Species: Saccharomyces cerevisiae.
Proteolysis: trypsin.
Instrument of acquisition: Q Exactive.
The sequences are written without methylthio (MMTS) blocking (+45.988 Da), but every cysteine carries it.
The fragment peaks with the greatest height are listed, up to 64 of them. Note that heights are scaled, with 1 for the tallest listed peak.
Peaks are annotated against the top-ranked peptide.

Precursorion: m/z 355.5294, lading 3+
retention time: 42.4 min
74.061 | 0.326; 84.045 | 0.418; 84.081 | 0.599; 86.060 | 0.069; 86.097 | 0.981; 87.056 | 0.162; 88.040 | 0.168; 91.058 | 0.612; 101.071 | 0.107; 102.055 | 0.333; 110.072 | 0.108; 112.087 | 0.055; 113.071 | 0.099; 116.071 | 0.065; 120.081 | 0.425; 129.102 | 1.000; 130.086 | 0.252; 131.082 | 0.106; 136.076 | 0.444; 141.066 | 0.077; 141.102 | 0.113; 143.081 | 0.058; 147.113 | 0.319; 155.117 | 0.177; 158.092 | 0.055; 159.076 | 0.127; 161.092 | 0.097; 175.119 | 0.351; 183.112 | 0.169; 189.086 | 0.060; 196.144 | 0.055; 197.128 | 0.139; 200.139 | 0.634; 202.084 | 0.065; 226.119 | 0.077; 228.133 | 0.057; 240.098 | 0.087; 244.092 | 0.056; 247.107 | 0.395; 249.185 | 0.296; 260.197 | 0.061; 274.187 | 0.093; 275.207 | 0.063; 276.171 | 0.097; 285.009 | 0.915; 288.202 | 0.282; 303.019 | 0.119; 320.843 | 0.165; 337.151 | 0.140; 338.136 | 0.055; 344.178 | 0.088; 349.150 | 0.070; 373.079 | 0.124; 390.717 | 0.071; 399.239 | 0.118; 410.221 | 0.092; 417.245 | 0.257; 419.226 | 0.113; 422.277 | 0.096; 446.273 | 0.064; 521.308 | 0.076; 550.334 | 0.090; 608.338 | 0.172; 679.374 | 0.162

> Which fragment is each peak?
m/z 74.06: y1++
m/z 84.05: imm(E-H2O)
m/z 84.08: imm(K-NH3)
m/z 86.10: imm(L/I)
m/z 87.06: a1
m/z 101.07: imm(Q)
m/z 102.06: imm(E)
m/z 120.08: imm(F)
m/z 129.10: y1-H2O
m/z 130.09: y1-NH3
m/z 147.11: y1
m/z 200.14: a2
m/z 228.13: b2
m/z 275.21: y2
m/z 390.72: y6++
m/z 410.22: y7-H2O++
m/z 419.23: y7++
m/z 422.28: y3
m/z 550.33: y4
m/z 679.37: y5

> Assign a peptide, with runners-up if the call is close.
NIGTEQFKK (confidence 0.99)

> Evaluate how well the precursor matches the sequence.
The expected m/z is 355.5293, making the error +0.2 ppm.

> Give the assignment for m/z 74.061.
The ion y1++ gives the peak at m/z 74.061; it corresponds to the last residue (K), charge 2+.